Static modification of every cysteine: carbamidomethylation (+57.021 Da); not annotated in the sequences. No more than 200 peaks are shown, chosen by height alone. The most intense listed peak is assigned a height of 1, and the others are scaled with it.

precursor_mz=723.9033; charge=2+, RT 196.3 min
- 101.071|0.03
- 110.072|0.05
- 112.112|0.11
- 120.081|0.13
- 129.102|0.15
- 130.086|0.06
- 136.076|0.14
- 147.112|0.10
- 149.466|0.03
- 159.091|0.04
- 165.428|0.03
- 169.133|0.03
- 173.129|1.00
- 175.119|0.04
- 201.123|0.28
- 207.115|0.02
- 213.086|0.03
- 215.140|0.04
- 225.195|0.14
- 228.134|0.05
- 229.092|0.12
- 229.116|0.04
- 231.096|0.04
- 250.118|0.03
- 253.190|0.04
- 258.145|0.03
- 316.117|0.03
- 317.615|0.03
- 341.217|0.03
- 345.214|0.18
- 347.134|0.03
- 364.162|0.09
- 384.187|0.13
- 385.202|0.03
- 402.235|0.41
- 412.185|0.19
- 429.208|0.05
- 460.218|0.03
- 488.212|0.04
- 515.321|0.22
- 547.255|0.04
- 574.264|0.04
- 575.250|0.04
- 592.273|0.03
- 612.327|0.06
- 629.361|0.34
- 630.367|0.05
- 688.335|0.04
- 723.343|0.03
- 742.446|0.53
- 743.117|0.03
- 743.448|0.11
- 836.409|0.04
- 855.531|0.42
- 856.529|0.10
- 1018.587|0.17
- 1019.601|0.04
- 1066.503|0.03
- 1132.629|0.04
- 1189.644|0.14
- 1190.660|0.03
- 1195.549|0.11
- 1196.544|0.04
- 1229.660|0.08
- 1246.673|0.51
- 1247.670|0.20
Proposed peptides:
- SLGGNYLLNIGPTK (confident, 99%)
Modified residues: none | Formula: C65H107N17O20 | Theoretical neutral mass: 1445.7878 Da | Protein: Tissue alpha-L-fucosidase (FUCA1, P04066) | Residues: 330-343 | Species: Homo sapiens | Order taken from the database: S1-L2, P12-T13
Fragment matches: y1-H2O = 129.102 | y1-NH3 = 130.086 | imm. Y = 136.076 | y1 = 147.112 | a2 = 173.129 | b2 = 201.123 | int(LN) = 228.134 | int(GGN) = 229.092 | b3 = 258.145 | int(LLN) = 341.217 | y3 = 345.214 | y4 = 402.235 | b5-NH3 = 412.185 | b5 = 429.208 | y5 = 515.321 | b6-H2O = 574.264 | b6-NH3 = 575.250 | b6 = 592.273 | y6-NH3 = 612.327 | y6 = 629.361 | y6 iso1 = 630.367 | b7-NH3 = 688.335 | y7 = 742.446 | y7 iso1 = 743.448 | y8 = 855.531 | y8 iso1 = 856.529 | y9 = 1018.587 | y10 = 1132.629 | y11 = 1189.644 | y12-NH3 = 1229.660 | y12 = 1246.673 | y12 iso1 = 1247.670

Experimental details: Sample from Homo sapiens. Note that fragmentation was by HCD.